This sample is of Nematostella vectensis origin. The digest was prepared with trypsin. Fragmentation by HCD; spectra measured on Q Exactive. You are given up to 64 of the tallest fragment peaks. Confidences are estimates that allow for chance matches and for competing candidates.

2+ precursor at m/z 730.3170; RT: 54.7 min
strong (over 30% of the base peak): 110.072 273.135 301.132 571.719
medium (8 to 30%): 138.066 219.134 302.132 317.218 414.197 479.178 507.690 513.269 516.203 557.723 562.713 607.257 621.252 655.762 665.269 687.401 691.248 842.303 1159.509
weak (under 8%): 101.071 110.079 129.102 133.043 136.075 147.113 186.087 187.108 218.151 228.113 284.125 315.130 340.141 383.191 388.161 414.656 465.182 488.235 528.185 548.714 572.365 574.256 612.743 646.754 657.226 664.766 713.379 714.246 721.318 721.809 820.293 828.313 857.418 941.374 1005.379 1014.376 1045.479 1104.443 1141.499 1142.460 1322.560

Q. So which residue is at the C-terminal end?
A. Leucine or isoleucine, written L/I.

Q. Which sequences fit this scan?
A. HYSGMDHEGQVSL
How sure: very strong, 99%
Competing matches: none found

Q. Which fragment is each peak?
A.
219.13	y_2
1159.51	y_11
1322.56	y_12
301.13	b_2
388.16	b_3
691.25	b_6
828.31	b_7
414.66	b_7^2+
479.18	b_8^2+
1014.38	b_9
507.69	b_9^2+
571.72	b_10^2+
621.25	b_11^2+
664.77	b_12^2+
1141.50	y_11-H2O
1142.46	y_11-NH3
562.71	b_10-H2O^2+
612.74	b_11-NH3^2+
655.76	b_12-H2O^2+
273.14	a_2
721.32	parent-H2O^2+
721.81	parent-NH3^2+
186.09	int(GQ)
187.11	int(VS)
315.13	int(EGQ)
414.20	int(EGQV)
101.07	immonium Q
110.07	immonium H
136.08	immonium Y
665.27	b_12^2+ isotope

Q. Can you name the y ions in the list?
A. y2, y11 and y12.